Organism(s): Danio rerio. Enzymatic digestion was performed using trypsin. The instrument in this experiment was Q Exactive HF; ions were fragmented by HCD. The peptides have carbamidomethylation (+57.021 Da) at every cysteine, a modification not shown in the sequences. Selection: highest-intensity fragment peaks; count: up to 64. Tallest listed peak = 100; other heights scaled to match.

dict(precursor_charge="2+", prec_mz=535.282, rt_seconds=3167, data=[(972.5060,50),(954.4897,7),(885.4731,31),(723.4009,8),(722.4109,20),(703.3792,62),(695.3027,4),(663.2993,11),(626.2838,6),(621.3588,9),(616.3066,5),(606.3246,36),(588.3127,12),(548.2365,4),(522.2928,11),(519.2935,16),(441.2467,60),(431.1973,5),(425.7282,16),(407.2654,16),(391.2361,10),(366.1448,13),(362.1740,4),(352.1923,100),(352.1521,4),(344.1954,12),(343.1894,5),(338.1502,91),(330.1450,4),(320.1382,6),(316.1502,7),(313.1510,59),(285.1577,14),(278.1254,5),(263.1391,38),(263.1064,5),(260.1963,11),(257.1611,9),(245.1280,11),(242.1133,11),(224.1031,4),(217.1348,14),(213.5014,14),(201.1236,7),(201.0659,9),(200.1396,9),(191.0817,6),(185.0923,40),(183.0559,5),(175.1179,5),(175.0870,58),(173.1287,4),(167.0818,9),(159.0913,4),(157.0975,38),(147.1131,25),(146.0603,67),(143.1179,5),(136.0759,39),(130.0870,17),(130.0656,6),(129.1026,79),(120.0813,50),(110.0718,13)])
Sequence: PSYTVDFIK
Certainty: very strong, 99%
Modifications: none
Explained intensity: 36%
Bonds covered: 8 of 8
Observed mass: 1068.549 Da
Specificity: one end was not made by the enzyme
Order not shown by the fragments: none
Explained peaks:
129.1026	y1-H2O
120.0813	imm(F)
972.5060	y8
185.0923	b2
136.0759	imm(Y)
157.0975	a2
885.4731	y7
147.1131	y1
722.4109	y6
130.0870	y1-NH3
407.2654	y3
663.2993	b6
260.1963	y2
522.2928	y4
167.0818	b2-H2O
621.3588	y5
316.1502	internal-TVD
954.4897	y8-H2O
431.1973	b4-H2O
330.1450	b3-H2O
362.1740	internal-VDF
352.1521	internal-SYT